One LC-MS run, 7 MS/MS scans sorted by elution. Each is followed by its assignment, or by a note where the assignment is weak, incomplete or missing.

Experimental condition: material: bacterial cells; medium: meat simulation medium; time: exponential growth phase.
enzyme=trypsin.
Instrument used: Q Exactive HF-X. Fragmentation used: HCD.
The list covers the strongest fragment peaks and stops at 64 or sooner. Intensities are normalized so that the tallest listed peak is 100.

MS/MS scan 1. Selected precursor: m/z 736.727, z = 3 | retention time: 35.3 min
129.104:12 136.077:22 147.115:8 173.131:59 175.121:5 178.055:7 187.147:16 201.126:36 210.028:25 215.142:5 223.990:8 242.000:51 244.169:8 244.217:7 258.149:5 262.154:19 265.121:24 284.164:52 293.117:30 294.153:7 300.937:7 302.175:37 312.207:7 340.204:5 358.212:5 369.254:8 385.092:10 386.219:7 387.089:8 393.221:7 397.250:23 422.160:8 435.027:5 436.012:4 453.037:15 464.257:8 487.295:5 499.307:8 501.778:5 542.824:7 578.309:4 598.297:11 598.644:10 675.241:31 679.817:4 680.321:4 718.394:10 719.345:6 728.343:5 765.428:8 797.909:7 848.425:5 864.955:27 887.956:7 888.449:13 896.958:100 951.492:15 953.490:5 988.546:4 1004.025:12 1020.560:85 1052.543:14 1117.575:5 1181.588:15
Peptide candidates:
* TVTIPTGSTASQM[Oxidation]GQTLQNKK with an M+1 precursor (90%)
From protein: Endolytic transglycosylase MltG (KII88_02315, A0AB35FY68)
Peak annotations: 147.115 (y1), 797.909 (y15^2), 848.425 (y16^2), 896.958 (y17^2), 953.490 (y18^2), 1004.025 (y19^2), 201.126 (b2), 302.175 (b3), 129.104 (y1-H2O), 499.307 (y4-H2O), 864.955 (y17-CH4SO^2), 887.956 (y17-H2O^2), 888.449 (y17-NH3^2), 284.164 (b3-H2O), 397.250 (b4-H2O), 173.131 (a2)

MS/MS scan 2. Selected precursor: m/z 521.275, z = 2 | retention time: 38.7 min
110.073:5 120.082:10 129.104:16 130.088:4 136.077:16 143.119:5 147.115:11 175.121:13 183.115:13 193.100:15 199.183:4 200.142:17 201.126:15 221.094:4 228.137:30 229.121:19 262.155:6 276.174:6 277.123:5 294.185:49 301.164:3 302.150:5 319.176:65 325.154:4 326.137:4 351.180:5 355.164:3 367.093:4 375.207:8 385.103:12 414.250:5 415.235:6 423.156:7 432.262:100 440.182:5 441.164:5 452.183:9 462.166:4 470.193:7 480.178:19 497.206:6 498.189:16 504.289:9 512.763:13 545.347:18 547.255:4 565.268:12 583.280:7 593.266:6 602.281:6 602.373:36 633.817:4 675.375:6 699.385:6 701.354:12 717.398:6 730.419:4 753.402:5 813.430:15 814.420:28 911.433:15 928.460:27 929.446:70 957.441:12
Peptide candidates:
* IDND[Dehydrated]GILGSR (80%)
Peak annotations: 175.121 (y1), 262.155 (y2), 319.176 (y3), 432.262 (y4), 545.347 (y5), 602.373 (y6), 699.385 (y7), 813.430 (y8), 928.460 (y9), 229.121 (b2), 440.182 (b4), 497.206 (b5), 301.164 (y3-H2O), 302.150 (y3-NH3), 414.250 (y4-H2O), 415.235 (y4-NH3), 911.433 (y9-NH3), 325.154 (b3-H2O), 326.137 (b3-NH3), 423.156 (b4-NH3), 480.178 (b5-NH3), 593.266 (b6-NH3), 201.126 (a2), 512.763 (prec-NH3^2)

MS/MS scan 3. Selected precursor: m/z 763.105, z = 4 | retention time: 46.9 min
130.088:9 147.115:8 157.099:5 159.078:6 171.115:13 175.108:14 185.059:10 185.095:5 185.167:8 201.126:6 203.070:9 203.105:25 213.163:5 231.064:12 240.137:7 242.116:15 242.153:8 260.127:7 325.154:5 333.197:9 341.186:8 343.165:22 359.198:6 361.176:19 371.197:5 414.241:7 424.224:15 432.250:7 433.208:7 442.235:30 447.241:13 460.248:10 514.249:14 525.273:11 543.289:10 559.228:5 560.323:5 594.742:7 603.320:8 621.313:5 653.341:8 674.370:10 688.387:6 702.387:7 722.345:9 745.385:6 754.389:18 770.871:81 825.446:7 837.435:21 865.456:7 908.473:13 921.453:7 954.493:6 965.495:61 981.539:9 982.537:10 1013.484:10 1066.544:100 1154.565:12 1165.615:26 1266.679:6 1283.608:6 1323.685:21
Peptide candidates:
* DDGSFEHVM[Oxidation]TASTIPSDWTEHNGSAALR with an M+2 precursor (85%)
From protein: Lactonase family protein (KII88_00795, A0AB35FXC4)
Peak annotations: 688.387 (y7), 825.446 (y8), 954.493 (y9), 621.313 (y11^2), 722.345 (y13^2), 770.871 (y14^2), 514.249 (y14^3), 921.453 (y17^2), 231.064 (b2), 559.228 (b10-H2O^2), 594.742 (b11-H2O^2), 203.070 (a2)

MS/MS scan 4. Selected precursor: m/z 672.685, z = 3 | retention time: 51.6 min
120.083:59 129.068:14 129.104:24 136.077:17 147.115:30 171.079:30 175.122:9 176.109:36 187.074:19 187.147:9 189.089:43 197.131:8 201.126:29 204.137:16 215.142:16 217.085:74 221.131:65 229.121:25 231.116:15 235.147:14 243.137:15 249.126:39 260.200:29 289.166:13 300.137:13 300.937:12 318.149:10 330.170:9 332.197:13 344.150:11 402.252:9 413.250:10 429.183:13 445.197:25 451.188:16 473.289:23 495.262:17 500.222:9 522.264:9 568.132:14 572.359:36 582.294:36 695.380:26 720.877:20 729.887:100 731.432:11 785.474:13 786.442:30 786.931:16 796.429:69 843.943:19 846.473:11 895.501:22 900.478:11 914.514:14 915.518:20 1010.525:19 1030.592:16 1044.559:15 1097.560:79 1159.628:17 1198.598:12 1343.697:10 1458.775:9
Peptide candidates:
* TDIDLPW[Oxidation]EALDKVDEIK (70%)
Peak annotations: 147.115 (y1), 260.200 (y2), 731.432 (y6), 846.473 (y7), 1030.592 (y9), 1159.628 (y10), 1458.775 (y12), 729.887 (y12^2), 843.943 (y14^2), 900.478 (y15^2), 217.085 (b2), 330.170 (b3), 445.197 (b4), 129.104 (y1-H2O), 1343.697 (y11-H2O), 720.877 (y12-H2O^2), 189.089 (a2), 344.150 (int DID), 429.183 (int PW[Oxidation]E), 500.222 (int PW[Oxidation]EA)

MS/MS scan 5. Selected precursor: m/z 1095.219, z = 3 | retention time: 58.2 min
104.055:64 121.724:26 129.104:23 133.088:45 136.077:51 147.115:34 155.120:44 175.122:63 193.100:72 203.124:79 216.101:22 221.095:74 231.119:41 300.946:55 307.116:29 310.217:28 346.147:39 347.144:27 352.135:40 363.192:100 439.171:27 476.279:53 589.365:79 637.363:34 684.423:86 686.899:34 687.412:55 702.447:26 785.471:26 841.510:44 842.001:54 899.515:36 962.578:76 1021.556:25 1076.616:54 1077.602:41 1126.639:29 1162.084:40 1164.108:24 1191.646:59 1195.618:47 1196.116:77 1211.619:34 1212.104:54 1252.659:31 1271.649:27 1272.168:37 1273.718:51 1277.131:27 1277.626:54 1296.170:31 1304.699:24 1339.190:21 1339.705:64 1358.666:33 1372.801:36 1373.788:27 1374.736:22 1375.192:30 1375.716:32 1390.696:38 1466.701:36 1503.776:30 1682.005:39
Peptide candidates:
* VMDSTASSLSM[Oxidation]DN[Deamidated]NMPLVVFNLNTPGNLKR with an M+1 precursor (45%)
* VMDSTASSLSM[Oxidation]DNN[Deamidated]MPLVVFNLNTPGNLKR with an M+1 precursor (45%)
Peak annotations (best match): 175.122 (y1), 684.423 (y6), 785.471 (y7), 899.515 (y8), 1126.639 (y10), 1273.718 (y11), 637.363 (y11^2), 1372.801 (y12), 686.899 (y12^2), 1682.005 (y15), 841.510 (y15^2), 1021.556 (y18^2), 1196.116 (y21^2), 1252.659 (y22^2), 1296.170 (y23^2), 1339.705 (y24^2), 1375.192 (y25^2), 231.119 (b2), 346.147 (b3), 1164.108 (y21-CH4SO^2), 203.124 (a2), 310.217 (int PLV), 104.055 (imm. M)

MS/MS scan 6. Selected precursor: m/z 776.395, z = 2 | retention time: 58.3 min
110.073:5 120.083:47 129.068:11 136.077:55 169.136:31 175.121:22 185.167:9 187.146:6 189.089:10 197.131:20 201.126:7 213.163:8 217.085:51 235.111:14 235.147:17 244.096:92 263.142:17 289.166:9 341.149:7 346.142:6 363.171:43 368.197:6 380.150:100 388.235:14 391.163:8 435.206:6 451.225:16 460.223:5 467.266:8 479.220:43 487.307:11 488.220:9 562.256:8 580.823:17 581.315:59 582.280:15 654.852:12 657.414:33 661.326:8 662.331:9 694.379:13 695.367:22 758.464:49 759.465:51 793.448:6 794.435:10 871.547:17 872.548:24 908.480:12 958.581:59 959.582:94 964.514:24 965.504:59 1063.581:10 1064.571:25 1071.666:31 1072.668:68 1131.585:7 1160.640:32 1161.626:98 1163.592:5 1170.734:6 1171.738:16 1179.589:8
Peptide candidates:
* AGDFPVGNVIFMQ[Deamidated]R (95%)
From protein: VOC family protein (KII88_01870, A0AB35FXA3)
Peak annotations: 175.121 (y1), 435.206 (y3), 582.280 (y4), 695.367 (y5), 794.435 (y6), 908.480 (y7), 965.504 (y8), 1064.571 (y9), 1161.626 (y10), 581.315 (y10^2), 654.852 (y11^2), 129.068 (b2), 244.096 (b3), 391.163 (b4), 488.220 (b5), 363.171 (a4), 460.223 (a5), 368.197 (int PVGN), 467.266 (int PVGNV), 120.083 (imm. F)

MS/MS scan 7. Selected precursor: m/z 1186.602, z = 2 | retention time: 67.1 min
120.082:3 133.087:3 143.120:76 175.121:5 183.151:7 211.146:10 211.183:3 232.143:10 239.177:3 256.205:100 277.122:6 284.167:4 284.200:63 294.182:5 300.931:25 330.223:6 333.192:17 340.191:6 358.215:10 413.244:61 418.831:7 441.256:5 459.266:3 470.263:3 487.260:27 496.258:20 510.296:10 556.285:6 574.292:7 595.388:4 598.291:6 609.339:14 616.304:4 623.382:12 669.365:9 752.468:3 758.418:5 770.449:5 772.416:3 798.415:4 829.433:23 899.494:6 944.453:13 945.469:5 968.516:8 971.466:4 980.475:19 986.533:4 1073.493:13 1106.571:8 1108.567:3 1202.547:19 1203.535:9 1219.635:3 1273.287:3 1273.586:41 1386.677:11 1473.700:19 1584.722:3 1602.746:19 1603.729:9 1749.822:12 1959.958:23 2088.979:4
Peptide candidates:
* [Carbamidomethyl]-IIEPLFESIAEEDGYLYTGR (70%)
Peak annotations: 175.121 (y1), 232.143 (y2), 333.192 (y3), 496.258 (y4), 609.339 (y5), 772.416 (y6), 829.433 (y7), 944.453 (y8), 1073.493 (y9), 1202.547 (y10), 1273.586 (y11), 1386.677 (y12), 1473.700 (y13), 1602.746 (y14), 1749.822 (y15), 1959.958 (y17), 980.475 (y17^2), 2088.979 (y18), 284.200 (b2), 413.244 (b3), 510.296 (b4), 623.382 (b5), 770.449 (b6), 899.494 (b7), 986.533 (b8), 1584.722 (y14-H2O), 971.466 (y17-H2O^2), 968.516 (b8-H2O), 143.120 (a1), 256.205 (a2), 595.388 (a5), 183.151 (int PL-CO), 211.146 (int PL), 277.122 (int FE), 340.191 (int IEP), 358.215 (int PLF), 487.260 (int EPLF), 574.292 (int PLFES), 120.082 (imm. F)